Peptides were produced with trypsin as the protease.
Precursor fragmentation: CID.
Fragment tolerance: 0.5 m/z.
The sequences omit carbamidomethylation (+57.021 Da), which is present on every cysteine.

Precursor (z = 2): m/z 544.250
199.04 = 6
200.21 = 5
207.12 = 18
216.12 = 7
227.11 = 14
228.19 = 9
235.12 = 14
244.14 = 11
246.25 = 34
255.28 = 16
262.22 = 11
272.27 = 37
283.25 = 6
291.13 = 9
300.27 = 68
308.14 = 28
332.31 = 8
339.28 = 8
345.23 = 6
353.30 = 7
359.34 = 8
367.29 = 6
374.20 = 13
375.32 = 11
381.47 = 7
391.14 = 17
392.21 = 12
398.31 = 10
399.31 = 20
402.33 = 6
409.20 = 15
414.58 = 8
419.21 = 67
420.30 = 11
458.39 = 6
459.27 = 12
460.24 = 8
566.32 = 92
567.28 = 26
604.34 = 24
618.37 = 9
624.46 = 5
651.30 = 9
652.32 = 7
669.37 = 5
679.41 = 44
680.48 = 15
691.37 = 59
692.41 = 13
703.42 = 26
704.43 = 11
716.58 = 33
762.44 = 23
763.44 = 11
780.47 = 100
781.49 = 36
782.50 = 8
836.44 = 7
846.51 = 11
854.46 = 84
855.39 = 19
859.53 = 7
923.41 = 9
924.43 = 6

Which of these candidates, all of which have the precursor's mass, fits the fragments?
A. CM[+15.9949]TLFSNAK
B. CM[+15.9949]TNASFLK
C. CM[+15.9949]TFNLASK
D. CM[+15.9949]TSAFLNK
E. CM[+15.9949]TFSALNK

The answer is A.

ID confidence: 0.99
Labelled peaks:
  308.14 b2
  332.31 y3
  391.14 b3-18
  402.33 y4-17
  409.20 b3
  419.21 y4
  420.30 y4 isotope
  566.32 y5
  567.28 y5 isotope
  651.30 b5-18
  669.37 b5
  679.41 y6
  680.48 y6 isotope
  762.44 y7-18
  780.47 y7
  781.49 y7 isotope
  923.41 b8-18